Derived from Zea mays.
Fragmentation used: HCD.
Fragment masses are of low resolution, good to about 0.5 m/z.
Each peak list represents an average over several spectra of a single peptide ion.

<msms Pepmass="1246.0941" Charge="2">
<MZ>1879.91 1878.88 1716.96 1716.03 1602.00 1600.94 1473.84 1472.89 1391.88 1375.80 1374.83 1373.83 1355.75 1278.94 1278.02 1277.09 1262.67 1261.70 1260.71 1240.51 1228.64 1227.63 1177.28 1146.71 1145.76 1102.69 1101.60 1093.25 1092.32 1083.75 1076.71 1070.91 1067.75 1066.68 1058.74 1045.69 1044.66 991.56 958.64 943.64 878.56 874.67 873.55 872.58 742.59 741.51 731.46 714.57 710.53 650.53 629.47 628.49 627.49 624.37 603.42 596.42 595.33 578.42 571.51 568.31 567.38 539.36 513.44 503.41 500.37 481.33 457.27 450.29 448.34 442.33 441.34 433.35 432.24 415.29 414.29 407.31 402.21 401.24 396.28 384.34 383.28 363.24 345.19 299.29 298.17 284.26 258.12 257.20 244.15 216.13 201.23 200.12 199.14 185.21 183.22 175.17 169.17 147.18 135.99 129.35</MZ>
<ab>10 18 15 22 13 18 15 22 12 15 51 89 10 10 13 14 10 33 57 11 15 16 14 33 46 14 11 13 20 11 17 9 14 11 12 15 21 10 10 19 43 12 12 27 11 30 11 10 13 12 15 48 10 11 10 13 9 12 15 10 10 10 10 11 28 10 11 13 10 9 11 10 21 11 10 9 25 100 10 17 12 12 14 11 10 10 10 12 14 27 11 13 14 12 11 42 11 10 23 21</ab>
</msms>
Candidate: NTFSYYDQVLDTTAMLGAVPER
Estimated confidence: high, 99%
Mods: none
Matched intensity: 58%
Backbone bonds with an ion: 19 of 21
Residues whose order the peaks leave open: N1-T2, P20-E21
Annotation: 175.17 (y1+), 199.14 (b2-NH3+), 216.13 (b2+), 345.19 (b3-H2O+), 363.24 (b3+), 383.28 (y3-H2O+), 384.34 (y3-NH3+), 401.24 (y3+), 402.21 (y3+ iso1), 432.24 (b4-H2O+), 450.29 (b4+), 500.37 (y4+), 571.51 (y5+), 595.33 (b5-H2O+), 596.42 (b5-NH3+), 628.49 (y6+), 629.47 (y6+ iso1), 741.51 (y7+), 742.59 (y7+ iso1), 872.58 (y8+), 873.55 (y8+ iso1), 943.64 (y9+), 991.56 (a8+), 1044.66 (y10+), 1045.69 (y10+ iso1), 1101.60 (b9-NH3+), 1145.76 (y11+), 1146.71 (y11+ iso1), 1260.71 (y12+), 1261.70 (y12+ iso1), 1373.83 (y13+), 1374.83 (y13+ iso1), 1472.89 (y14+), 1473.84 (y14+ iso1), 1600.94 (y15+), 1602.00 (y15+ iso1), 1716.03 (y16+), 1716.96 (y16+ iso1), 1878.88 (y17+), 1879.91 (y17+ iso1)